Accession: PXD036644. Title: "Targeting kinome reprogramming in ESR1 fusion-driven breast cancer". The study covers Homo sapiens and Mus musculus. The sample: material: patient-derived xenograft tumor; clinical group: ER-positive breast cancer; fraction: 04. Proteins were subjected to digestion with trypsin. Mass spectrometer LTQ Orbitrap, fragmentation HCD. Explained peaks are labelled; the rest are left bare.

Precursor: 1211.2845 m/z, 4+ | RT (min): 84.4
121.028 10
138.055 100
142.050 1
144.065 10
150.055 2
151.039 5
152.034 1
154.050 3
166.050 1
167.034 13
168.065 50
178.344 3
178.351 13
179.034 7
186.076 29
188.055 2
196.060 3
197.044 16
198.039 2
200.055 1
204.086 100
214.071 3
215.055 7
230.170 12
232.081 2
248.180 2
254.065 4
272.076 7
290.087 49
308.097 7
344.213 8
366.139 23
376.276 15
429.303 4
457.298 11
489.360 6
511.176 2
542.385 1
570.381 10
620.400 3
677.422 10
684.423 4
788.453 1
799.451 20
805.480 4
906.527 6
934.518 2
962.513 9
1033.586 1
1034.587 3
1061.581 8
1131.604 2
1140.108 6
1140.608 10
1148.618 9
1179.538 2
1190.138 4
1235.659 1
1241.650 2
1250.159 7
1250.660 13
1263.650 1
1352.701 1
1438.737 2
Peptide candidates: not identified
Observed mass: 4841.109 Da